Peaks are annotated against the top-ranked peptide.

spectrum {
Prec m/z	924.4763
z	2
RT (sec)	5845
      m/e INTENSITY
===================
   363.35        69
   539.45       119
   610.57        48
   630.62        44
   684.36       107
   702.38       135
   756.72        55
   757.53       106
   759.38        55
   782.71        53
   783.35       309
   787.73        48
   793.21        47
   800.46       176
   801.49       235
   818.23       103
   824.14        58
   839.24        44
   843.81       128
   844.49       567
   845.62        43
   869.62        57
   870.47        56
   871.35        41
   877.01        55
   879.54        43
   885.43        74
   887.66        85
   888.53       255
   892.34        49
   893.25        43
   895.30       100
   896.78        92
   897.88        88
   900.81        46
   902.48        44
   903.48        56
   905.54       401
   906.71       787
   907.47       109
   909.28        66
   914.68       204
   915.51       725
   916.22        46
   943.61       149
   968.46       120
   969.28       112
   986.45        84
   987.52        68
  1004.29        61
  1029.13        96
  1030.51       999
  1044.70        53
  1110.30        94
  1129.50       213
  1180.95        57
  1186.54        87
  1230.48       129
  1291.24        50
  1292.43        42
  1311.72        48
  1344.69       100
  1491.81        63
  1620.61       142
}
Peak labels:
539.45 y5
610.57 y6
757.53 y7
844.49 y8
943.61 y9
1030.51 y10
1129.50 y11
1230.48 y12
1344.69 y13
1491.81 y14
1620.61 y15
818.23 b7
905.54 b8
702.38 b6-NH3
800.46 b7-H2O
801.49 b7-NH3
888.53 b8-NH3
986.45 b9-H2O
915.51 precursor-H2O^2+
845.62 y8 M+1
Candidate: QVEFNTVSVSFAGLSEK[+6.0201]
Probability: 99%
Runners-up: none found
Mods: a heavy SILAC label on K17 | Explained intensity: 54% | Organism: Saccharomyces cerevisiae | Precursor neutral mass: 1846.938 Da | Order taken from the database: Q1-V2, G13-K17

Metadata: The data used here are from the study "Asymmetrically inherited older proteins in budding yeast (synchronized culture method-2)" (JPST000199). Organism: Saccharomyces cerevisiae. Conditions of this sample: run type: fraction series; material: mother cells; time: one synchronized cell cycle from virgin G1 cells; fraction: 5. The sample was digested using trypsin. The measurements were made on LTQ Orbitrap. The fragment scans are low resolution (about ±0.5 m/z).